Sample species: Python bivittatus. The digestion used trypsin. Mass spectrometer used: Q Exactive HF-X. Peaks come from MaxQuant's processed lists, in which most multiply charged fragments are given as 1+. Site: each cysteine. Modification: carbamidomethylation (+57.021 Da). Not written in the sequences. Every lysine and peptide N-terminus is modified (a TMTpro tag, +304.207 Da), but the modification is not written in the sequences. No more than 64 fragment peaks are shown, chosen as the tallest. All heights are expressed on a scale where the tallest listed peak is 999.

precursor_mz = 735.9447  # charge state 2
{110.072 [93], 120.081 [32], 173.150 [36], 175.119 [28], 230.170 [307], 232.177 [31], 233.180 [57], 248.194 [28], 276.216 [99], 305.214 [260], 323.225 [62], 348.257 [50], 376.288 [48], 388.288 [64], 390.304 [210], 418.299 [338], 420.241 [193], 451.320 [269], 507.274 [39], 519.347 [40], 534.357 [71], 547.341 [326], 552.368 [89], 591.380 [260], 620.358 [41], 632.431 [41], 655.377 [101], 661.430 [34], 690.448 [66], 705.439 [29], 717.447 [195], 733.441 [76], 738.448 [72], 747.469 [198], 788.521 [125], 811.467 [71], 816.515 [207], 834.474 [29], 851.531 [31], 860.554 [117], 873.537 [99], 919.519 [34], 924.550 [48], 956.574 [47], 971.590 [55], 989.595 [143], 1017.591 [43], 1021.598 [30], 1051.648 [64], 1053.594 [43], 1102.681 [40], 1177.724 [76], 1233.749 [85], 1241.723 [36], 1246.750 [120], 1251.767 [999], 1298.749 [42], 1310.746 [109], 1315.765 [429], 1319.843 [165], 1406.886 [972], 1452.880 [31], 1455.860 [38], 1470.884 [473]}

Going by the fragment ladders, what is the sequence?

The precursor, m/z 735.9447 with charge state 2+, has neutral mass 1469.875 Da.

y series read C-terminus first; origin at water plus a proton (19.018):
y1 451.320: +432.302 = K(+304.21)
y3 655.377: +204.057 = a gap (could be G + M(+15.99), in either order)
y? 811.467: +156.090 = a gap (could be R, or G + V, in either order)
y? 924.550: +113.083 = L/I
y? 1053.594: +129.044 = E
From the last y ion to the intact peptide (MH+): 417.29 = L/I with the terminal +304.21

Series: b; read from: N-terminus; start: a proton (1.007):
b1 418.299: +417.292 = L/I with the terminal +304.21
b2 547.341: +129.042 = E
b4 717.447: +170.106 = a gap (could be A + V, or G + L/I, in either order)
b5 816.515: +99.068 = V
b6 873.537: +57.022 = G
From the final b ion to the whole peptide (MH+ minus water): 579.33 = a gap (could be K(+304.21) + M(+15.99), in either order)

Given the precursor mass, the b ion at 717.447 and the y ion at 811.467 break bonds that are 57.02 apart: G
Given the precursor mass, the b ion at 873.537 and the y ion at 451.320 break bonds that are 147.03 apart: M(+15.99)

The match is the peptide IELGVGM[Oxidation]K. Its calculated mass is 1469.877 Da. Caveat: nothing in these steps tells L from I.

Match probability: 99%
Peak assignments:
  1470.884 precursor
  418.299 b1
  547.341 b2
  451.320 y1
  591.380 y3-CH4SO
  305.214 whole tag
  390.304 a1
  816.515 b5
  747.469 y5-CH4SO
  717.447 b4
  989.595 y7-CH4SO
  788.521 a5
  860.554 y6-CH4SO
  655.377 y3
  873.537 b6
  811.467 y5
  534.357 y2-CH4SO
  690.448 y4-CH4SO
  924.550 y6
  956.574 b7-CH4SO
  1053.594 y7
  632.431 a3
  519.347 a2